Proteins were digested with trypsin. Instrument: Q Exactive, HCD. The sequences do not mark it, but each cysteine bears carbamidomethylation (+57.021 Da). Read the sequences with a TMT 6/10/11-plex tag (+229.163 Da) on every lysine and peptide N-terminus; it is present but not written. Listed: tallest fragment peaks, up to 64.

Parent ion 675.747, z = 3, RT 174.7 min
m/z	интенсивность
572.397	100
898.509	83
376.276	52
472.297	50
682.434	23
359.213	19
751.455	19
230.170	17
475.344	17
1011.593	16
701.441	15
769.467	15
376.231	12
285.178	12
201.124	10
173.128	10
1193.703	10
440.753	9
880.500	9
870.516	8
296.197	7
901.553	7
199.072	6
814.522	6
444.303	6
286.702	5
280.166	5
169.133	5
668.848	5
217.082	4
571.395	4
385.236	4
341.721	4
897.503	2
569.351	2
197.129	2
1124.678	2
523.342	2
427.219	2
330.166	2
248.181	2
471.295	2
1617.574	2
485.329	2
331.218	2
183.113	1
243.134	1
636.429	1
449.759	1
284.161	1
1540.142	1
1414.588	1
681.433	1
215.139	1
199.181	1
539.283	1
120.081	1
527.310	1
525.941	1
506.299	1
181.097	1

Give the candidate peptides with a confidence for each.
EIPLSEILSLEPVK
Estimated probability: 99%
Other possibilities: n/a

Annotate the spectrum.
y1 = 376.276, y2 = 475.344, y3 = 572.397, y3 2+ = 286.702, y4 = 701.441, y5 = 814.522, y6 = 901.553, b1 = 359.213, b2 = 472.297, b3 = 569.351, b4 = 682.434, b5 = 769.467, b6 = 898.509, b7 = 1011.593, b8 = 1124.678, b5-H2O = 751.455, b6-H2O = 880.500, b9-H2O = 1193.703, a1 = 331.218, a2 = 444.303, a6 = 870.516, int. PV-CO = 169.133, int. LS-CO = 173.128, int. LS-H2O = 183.113, int. PV = 197.129, int. SE-H2O = 199.072, int. LS = 201.124, int. EI-CO = 215.139, int. SE = 217.082, int. EI = 243.134, int. LSE = 330.166, int. PLSE = 427.219, intact tag = 230.170

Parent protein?
Serine/threonine-protein kinase D1 (PRKD1, Q15139), residues 465 to 478.